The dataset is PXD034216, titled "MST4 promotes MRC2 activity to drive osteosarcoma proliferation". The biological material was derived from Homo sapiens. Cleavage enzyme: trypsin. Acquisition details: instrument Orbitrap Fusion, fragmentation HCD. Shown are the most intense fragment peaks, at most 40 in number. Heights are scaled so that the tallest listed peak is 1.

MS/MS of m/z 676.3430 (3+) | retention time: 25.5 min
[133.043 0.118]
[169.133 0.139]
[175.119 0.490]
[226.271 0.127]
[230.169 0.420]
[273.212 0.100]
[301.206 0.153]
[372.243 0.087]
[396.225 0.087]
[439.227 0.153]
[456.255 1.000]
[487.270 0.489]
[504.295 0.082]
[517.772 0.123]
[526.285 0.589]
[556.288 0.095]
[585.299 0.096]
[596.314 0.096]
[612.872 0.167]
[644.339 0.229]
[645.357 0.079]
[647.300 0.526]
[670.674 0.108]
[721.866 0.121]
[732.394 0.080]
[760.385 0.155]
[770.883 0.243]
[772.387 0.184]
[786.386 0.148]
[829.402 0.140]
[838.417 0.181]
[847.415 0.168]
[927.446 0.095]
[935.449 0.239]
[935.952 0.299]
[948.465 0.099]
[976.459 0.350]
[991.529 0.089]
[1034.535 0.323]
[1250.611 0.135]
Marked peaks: 175.119 y1 +R | 456.255 y4 +PPS | 585.299 y5 +E | 526.285 y9^2+ | 770.883 y13^2+ | 301.206 b1 +[TMT6plex]-A | 372.243 b2 +A | 487.270 b3 +D | 647.300 b4 +C[Carbamidomethyl] | 760.385 b5 +I | 847.415 b6 +S | 976.459 b7 +E | 721.866 b11^2+ | 786.386 b12^2+ +E | 439.227 y4-NH3 | 838.417 y7-NH3 | 1034.535 y9-NH3 | 517.772 y9-NH3^2+ | 1250.611 y11-NH3 | 829.402 b6-H2O | 273.212 a1 | 732.394 a5 | 948.465 a7 | 670.674 parent-NH3^3+ | 596.314 internal PVNRE | 133.043 Imm-C(cam) | 230.169 intact tag
Candidate peptides: {"[TMT6plex]-AADC[Carbamidomethyl]ISEPVNREPPSR": "99%"}
Modifications: a TMT 6/10/11-plex tag on the N-terminus and carbamidomethylation on C4
Monoisotopic mass: 2026.0105 Da
Cleavages seen: 10 of 15
From protein: Glycerol-3-phosphate dehydrogenase, mitochondrial (GPD2, P43304)
Protein positions: 42-57
Species: Homo sapiens
Stretches of unproven order: P8-R11, P13-S15